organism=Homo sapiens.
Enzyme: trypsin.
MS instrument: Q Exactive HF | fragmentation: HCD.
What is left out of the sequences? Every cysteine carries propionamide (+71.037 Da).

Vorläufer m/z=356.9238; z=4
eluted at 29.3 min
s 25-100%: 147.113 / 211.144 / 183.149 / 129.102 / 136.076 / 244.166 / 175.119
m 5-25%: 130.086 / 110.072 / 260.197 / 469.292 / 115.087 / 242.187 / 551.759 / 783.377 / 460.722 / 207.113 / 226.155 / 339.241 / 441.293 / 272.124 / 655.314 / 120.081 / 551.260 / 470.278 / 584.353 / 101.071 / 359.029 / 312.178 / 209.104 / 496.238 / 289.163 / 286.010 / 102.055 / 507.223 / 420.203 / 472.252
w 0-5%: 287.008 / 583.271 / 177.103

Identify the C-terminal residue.
Arginine, i.e. R.

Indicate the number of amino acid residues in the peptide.
It has 12 residues.

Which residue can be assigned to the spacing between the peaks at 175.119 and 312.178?
The separation is 137.059, consistent with histidine (H) at residue mass 137.059.

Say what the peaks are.
immonium Q (101.071), immonium E (102.055), immonium H (110.072), a2 (115.087), immonium Y (136.076), y1 (175.119), y2 (312.178), y7^2 (460.722), y8^2 (496.238), y9-H2O^2 (551.260), y9-NH3^2 (551.759), y5 (655.314), y6 (783.377)

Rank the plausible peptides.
{"AAYQAHQDEVHR": "99%"}